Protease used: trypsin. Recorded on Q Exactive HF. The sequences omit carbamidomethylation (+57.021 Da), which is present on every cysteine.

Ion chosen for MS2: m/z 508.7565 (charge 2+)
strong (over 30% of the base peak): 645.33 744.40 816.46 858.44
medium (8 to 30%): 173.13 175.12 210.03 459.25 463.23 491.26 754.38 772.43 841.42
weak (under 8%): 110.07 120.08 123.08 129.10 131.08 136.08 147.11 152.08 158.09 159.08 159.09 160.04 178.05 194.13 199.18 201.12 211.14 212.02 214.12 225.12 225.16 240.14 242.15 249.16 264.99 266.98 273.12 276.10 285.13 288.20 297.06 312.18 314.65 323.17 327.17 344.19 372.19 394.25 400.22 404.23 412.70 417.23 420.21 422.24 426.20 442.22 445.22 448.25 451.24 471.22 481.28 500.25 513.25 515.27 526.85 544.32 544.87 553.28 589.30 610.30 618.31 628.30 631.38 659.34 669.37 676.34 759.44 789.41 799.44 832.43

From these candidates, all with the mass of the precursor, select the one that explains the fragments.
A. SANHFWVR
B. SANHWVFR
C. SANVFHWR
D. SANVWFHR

The answer is D, SANVWFHR.

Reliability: 99%
Fragment matches: 645.33 = y4; 858.44 = y6; 744.40 = y5; 459.25 = y3; 175.12 = y1; 841.42 = y6-NH3; 273.12 = b3; 312.18 = y2; 442.22 = y3-NH3; 131.08 = a2; 500.25 = parent-NH3²⁺; 159.08 = b2; 628.30 = y4-NH3; 323.17 = y4²⁺; 120.08 = Imm-F; 159.09 = Imm-W; 110.07 = Imm-H; 158.09 = y1-NH3; 471.22 = internal WFH; 372.19 = b4; 344.19 = a4; 412.70 = b7-H2O²⁺; 285.13 = internal FH; 314.65 = y4-NH3²⁺; 214.12 = internal NV